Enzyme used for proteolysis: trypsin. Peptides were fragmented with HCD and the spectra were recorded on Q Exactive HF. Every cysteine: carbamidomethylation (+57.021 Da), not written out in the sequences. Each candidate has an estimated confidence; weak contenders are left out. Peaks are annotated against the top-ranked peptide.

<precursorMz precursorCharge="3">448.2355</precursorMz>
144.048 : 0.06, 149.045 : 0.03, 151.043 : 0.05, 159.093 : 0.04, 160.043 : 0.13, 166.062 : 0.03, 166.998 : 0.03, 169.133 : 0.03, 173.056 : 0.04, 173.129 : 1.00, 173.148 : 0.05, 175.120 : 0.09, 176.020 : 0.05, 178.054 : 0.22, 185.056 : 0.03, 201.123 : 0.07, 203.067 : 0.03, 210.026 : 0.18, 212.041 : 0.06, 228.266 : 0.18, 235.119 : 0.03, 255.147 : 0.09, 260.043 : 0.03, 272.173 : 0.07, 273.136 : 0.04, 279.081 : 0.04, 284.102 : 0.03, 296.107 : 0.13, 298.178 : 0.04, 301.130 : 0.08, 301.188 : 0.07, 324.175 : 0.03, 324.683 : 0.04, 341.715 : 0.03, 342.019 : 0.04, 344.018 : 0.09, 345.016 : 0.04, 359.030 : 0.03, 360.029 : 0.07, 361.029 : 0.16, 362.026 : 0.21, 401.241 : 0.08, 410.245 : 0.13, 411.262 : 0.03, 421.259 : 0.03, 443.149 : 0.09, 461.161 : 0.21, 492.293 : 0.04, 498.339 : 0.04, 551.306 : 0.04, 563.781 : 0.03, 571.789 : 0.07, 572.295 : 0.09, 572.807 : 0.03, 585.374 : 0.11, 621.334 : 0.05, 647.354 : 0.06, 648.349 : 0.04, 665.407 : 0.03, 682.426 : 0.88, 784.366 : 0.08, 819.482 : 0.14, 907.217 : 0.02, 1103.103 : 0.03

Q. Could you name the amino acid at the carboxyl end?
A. Arginine [R].

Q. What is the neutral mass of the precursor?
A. By the relation M = (m/z − 1.00728) × 3, M is 1341.685 Da.

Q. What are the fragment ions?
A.
ion	m/z
a2	173.129
y6	682.426
int(CYH)	461.161
y7	819.482
y7++	410.245
y5	585.374
y9++ 13C	572.295
y1	175.120
y2-NH3	255.147
int(YH)	301.130
y7-H2O++	401.241
y9++	571.789
b2	201.123
y2	272.173
int(PSI)	298.178
int(YH-CO)	273.136
y4	498.339
y6++	341.715
int(HP)	235.119
y6-NH3	665.407
int(PSIL)	411.262

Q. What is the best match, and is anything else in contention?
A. SICYHPSILPR
Probability correct: 0.99
Other possibilities: none close

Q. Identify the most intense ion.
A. The signal at m/z 173.129 is annotated a2: the first 2 residues (SI), charge 1+, minus CO.